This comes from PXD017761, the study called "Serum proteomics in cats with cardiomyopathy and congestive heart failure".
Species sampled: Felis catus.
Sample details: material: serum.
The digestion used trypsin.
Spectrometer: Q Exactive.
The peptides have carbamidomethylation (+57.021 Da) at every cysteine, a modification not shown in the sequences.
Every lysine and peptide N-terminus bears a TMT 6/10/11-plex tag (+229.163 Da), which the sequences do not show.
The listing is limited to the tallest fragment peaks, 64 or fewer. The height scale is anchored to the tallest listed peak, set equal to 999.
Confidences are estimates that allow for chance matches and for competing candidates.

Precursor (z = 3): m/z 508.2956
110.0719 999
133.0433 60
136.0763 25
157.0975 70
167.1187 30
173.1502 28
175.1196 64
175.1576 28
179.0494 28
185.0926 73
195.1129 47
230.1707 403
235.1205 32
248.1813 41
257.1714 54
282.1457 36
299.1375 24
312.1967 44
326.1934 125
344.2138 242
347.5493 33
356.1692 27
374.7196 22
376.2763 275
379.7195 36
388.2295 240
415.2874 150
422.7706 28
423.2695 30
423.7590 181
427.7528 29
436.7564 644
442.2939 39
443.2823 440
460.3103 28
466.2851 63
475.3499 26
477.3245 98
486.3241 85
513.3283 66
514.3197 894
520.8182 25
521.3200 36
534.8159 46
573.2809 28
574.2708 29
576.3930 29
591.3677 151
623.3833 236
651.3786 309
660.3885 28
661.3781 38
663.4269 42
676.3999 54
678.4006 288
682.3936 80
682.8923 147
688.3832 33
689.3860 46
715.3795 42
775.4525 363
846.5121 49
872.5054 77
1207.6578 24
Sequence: NVAHPPSNTK
ID confidence: near certain, 99%
Runners-up: none found
PTMs: only the fixed ones | Molecular formula: C61[13C]8H113N17[15N]2O19 | Explained intensity: 80% | Bond coverage: 9 of 9 | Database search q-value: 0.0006 | Measured neutral mass: 1521.865 Da | Cleavage: one end was not made by the enzyme | Stretches of unproven order: none
Labelled peaks: {"Imm-H": 110.07, "int PS-CO": 157.10, "int PP-CO": 167.12, "int PS": 185.09, "int PP": 195.11, "whole tag": 230.17, "int HP": 235.12, "int PPS": 282.15, "int PSN": 299.14, "b4 2+": 326.19, "b1": 344.21, "b5 2+": 374.72, "y1": 376.28, "y5-NH3 2+": 379.72, "y5 2+": 388.23, "a2": 415.29, "y6-H2O 2+": 427.75, "y6 2+": 436.76, "b2": 443.28, "y2": 477.32, "a3": 486.32, "b3": 514.32, "y3": 591.37, "a4": 623.38, "b4": 651.38, "y4-H2O": 660.39, "y4-NH3": 661.38, "y4": 678.40, "y5": 775.45, "y6": 872.51}